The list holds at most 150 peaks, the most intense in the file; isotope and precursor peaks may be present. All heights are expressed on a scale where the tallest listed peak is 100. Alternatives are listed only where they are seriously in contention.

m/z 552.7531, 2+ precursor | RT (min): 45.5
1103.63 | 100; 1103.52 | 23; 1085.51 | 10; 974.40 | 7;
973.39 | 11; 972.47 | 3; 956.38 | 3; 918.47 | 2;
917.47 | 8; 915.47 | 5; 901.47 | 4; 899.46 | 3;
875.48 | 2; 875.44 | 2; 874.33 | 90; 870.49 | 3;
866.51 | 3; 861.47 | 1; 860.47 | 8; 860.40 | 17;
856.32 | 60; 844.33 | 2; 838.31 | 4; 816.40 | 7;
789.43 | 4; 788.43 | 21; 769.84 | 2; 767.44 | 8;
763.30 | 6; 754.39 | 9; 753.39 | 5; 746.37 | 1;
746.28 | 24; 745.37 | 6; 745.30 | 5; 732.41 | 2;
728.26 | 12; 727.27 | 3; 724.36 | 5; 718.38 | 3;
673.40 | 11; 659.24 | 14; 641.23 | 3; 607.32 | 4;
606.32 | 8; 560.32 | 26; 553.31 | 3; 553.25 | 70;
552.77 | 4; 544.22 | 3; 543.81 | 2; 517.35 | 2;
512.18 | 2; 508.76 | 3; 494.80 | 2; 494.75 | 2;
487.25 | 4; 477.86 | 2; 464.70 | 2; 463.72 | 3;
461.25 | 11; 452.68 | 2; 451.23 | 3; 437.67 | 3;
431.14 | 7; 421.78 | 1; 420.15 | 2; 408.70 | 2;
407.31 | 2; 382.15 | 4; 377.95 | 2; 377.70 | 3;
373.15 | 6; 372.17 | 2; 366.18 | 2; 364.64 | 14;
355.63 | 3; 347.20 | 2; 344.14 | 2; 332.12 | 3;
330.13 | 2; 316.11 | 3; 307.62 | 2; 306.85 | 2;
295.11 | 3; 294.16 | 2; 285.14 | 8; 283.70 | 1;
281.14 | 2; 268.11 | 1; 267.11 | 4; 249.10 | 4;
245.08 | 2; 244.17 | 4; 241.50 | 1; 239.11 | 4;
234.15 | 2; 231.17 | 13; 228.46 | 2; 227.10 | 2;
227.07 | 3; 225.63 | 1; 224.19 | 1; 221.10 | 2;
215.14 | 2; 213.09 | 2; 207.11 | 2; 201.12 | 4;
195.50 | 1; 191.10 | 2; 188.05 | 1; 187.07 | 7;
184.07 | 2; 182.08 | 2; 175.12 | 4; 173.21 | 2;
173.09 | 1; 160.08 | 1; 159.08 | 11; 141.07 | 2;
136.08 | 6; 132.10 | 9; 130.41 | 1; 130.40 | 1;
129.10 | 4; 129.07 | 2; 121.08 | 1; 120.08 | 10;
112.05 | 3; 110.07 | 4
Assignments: 874.33: b8, 856.32: b8-H2O, 746.28: b7, 364.64: b7-H2O++, 659.24: b6, 231.17: y2, 728.26: b7-H2O, 120.08: imm. F, 132.10: y1, 285.14: b2, 110.07: imm. H, 544.22: b5, 956.38: b9-NH3, 641.23: b6-H2O, 437.67: b8++, 372.17: b3, 330.13: b6++, 121.08: imm. F isotope
What it could be:
* FHSGDDSQVL, probability 0.99
Modifications: none
Elemental formula: C47H69N13O18
Monoisotopic mass: 1103.4884 Da
Mass error: +3.0 ppm
Share of listed intensity explained: 31%
Bonds covered: 7 of 9
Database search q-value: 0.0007
Protein match: Condensin-2 complex subunit D3 (NCAPD3, P42695)
Position in protein: 657-666
Stretches of unproven order: F1-H2, G4-D5

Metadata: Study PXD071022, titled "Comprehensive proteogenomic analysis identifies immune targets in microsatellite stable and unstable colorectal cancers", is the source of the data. Biological source: Homo sapiens. Sample details: material: primary tumor tissue (colon); clinical group: colorectal adenocarcinoma; extract: HLA class I peptides (W6/32 immunoprecipitation). Enzyme field: none; sample not digested. Instrument: Orbitrap Ascend.